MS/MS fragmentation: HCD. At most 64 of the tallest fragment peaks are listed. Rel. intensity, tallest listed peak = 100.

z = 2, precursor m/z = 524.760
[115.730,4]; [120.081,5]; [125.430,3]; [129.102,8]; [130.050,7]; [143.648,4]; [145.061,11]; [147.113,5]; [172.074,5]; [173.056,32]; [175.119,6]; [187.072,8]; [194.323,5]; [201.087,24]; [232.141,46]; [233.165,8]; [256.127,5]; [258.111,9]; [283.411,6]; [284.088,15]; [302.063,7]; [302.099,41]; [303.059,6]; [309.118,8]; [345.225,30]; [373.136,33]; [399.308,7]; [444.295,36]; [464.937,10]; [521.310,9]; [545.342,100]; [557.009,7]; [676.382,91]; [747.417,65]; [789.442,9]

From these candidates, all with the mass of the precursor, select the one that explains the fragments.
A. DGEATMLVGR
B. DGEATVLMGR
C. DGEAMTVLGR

C, sequence DGEAMTVLGR. b and y ions matched to peaks: 8 for A, 7 for B and 10 for C.

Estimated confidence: confident, 99%
What each peak is:
175.119,y1
232.141,y2
345.225,y3
444.295,y4
545.342,y5
676.382,y6
747.417,y7
173.056,b2
302.099,b3
373.136,b4
284.088,b3-H2O
145.061,a2
187.072,int(GE)
201.087,int(EA)
258.111,int(GEA)